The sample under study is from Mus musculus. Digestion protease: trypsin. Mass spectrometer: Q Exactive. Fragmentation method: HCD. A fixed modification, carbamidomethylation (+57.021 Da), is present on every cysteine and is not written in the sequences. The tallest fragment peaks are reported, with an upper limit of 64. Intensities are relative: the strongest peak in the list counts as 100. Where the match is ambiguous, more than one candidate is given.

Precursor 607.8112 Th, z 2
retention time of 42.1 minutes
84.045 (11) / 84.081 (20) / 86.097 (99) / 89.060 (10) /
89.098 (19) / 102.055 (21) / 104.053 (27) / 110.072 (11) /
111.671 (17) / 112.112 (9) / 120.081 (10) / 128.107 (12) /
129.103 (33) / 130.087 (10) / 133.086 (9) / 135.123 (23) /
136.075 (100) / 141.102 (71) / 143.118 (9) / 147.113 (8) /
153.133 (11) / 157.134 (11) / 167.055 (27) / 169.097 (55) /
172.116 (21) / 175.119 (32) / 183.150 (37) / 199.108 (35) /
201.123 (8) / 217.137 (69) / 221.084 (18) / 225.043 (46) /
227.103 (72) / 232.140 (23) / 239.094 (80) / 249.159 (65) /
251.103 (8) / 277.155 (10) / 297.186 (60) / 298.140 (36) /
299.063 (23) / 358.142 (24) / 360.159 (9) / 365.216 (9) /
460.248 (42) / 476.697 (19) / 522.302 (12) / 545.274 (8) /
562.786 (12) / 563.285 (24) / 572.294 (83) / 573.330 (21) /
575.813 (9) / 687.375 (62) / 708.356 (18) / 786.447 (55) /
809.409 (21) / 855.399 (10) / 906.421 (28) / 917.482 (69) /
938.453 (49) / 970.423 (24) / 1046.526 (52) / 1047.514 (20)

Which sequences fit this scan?
1. APEMVNLYSGK(+6) (prob. 99%)

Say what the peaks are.
mz,ion
153.133,y1
297.186,y3
460.248,y4
573.330,y5
687.375,y6
786.447,y7
917.482,y8
1046.526,y9
572.294,y10(2+)
169.097,b2
298.140,b3
135.123,y1-H2O
563.285,y10-H2O(2+)
141.102,a2
199.108,internal PE-CO
227.103,internal PE
249.159,internal LY-CO
251.103,internal YS
277.155,internal LY
358.142,internal PEM
360.159,internal EMV
84.045,Imm-E-H2O
86.097,Imm-L/I
102.055,Imm-E
104.053,Imm-M
136.075,Imm-Y